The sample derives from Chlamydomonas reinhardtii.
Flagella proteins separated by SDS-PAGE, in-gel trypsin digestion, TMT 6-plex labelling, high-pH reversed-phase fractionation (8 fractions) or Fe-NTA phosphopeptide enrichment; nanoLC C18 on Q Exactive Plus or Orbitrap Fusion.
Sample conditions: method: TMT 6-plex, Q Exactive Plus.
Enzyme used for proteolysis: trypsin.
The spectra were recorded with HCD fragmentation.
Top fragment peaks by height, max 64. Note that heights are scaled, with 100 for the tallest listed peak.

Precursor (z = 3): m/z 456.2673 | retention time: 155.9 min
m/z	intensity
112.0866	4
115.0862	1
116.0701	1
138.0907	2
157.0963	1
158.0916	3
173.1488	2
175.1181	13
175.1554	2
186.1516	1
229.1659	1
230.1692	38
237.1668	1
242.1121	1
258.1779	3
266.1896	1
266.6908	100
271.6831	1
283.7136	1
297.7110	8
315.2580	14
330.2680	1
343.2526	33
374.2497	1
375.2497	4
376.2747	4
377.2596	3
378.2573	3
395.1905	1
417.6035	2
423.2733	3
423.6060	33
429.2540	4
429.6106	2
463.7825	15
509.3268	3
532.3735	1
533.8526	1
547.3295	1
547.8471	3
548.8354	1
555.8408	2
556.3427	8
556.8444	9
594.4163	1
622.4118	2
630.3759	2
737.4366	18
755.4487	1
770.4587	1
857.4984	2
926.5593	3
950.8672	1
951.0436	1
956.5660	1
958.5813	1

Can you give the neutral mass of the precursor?
Mass (neutral) 1365.780 Da, computed as (m/z − 1.00728) × 3.

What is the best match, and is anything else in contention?
[TMT6plex]-LPS[Phospho]IDK[TMT6plex]R (high)

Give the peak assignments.
y2(2+) at 266.6908 | whole tag at 230.1692 | precursor-98(3+) at 423.6060 | b1 at 343.2526 | b5-98 at 737.4366 | y6-98(2+) at 463.7825 | a1 at 315.2580 | y1 at 175.1181 | imm(R-17) at 112.0866 | y6-98 at 926.5593 | y2-17(2+) at 258.1779 | b6-98(2+) at 547.8471 | y1-17 at 158.0916 | b3-98 at 509.3268 | y3-17 at 630.3759 | b4-98 at 622.4118 | y2 at 532.3735

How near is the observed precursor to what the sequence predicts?
Computed m/z 456.2668, giving +1.0 ppm error.